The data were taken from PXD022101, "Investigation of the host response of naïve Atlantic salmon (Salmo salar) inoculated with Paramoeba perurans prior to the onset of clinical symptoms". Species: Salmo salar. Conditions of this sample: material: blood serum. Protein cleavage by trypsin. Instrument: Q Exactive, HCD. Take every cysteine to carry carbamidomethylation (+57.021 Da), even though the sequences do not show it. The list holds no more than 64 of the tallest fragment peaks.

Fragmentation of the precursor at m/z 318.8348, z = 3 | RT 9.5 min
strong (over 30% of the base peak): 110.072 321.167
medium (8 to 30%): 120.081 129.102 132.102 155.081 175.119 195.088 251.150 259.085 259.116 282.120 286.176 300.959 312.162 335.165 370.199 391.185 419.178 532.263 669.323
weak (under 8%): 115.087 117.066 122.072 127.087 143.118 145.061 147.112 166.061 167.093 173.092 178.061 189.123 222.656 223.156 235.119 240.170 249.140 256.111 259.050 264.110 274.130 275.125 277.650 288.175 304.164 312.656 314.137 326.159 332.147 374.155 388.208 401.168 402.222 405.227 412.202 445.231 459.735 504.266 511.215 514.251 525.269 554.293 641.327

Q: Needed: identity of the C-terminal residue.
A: L/I = leucine or isoleucine.

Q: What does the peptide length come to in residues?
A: A total of 9 residues.

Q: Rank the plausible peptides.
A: {"SGHHIHPGI": "secure"}

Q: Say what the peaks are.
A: 110.072 H immonium, 117.066 a2, 127.087 PG-28 internal, 132.102 y1, 145.061 b2, 155.081 PG internal, 167.093 GH-28 internal, 189.123 y2, 195.088 GH internal, 223.156 HI-28 internal, 235.119 HP internal, 251.150 HI internal, 264.110 b3-18, 275.125 HH internal, 282.120 b3, 286.176 y3, 326.159 b6-18^2, 332.147 GHH internal, 335.165 b6^2, 388.208 HHI internal, 391.185 a4, 401.168 b4-18, 405.227 y4-18, 412.202 b8^2, 419.178 b4, 445.231 GHHI internal, 504.266 a5, 514.251 b5-18, 525.269 HHIH internal, 532.263 b5, 641.327 a6, 669.323 b6

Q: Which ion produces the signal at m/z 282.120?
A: At m/z 282.120 the ion is b3, which denotes the first 3 residues (SGH), charge 1+.

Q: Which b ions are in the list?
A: b2, b3, b4, b5, b6 and b8.